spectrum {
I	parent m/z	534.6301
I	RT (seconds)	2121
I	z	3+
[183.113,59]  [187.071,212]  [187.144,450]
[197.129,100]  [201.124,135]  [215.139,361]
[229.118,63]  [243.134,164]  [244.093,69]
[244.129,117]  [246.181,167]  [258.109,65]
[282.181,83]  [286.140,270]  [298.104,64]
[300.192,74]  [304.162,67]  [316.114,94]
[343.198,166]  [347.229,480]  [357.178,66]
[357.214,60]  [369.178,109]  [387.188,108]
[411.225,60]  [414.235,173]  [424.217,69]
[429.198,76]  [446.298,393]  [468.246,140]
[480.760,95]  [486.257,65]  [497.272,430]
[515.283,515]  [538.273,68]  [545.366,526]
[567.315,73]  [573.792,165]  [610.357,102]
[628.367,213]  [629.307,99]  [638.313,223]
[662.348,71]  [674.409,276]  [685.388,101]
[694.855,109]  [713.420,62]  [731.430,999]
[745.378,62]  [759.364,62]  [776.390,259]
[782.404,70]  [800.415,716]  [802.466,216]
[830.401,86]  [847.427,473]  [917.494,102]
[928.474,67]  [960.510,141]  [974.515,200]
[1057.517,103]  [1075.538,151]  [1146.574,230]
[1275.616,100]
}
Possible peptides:
1. KDVATLGDAGEVVTVK - 0.99
Modified residues: none; Formula: C69H120N18O25; Explained intensity: 67%; Precursor neutral mass: 1600.868 Da
Ion assignments: y2 = 246.18; y3 = 347.23; y4 = 446.30; y5 = 545.37; y6 = 674.41; y7 = 731.43; y8 = 802.47; y9 = 917.49; y10 = 974.52; b2 = 244.13; b3 = 343.20; b4 = 414.24; b5 = 515.28; b6 = 628.37; b7 = 685.39; b8 = 800.42; b10 = 928.47; b11 = 1057.52; y4-NH3++ = 215.14; y7-H2O = 713.42; y7-H2O++ = 357.21; b5-H2O = 497.27; b6-H2O = 610.36; b8-H2O = 782.40; int VT-H2O = 183.11; int DA = 187.07; int VT = 201.12; int EV = 229.12; int GDA = 244.09; int AGE = 258.11; int VVT-H2O = 282.18; int DVA = 286.14; int VVT = 300.19; int LGDA = 357.18; int DVAT = 387.19

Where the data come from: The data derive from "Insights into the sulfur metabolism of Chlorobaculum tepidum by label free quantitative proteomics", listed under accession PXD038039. The biological source of the sample is Chlorobaculum tepidum TLS. Conditions of this sample: material: extracellular sulfur globules; time: 20 hours post incubation. Enzyme used for proteolysis: trypsin. Fragmentation | HCD.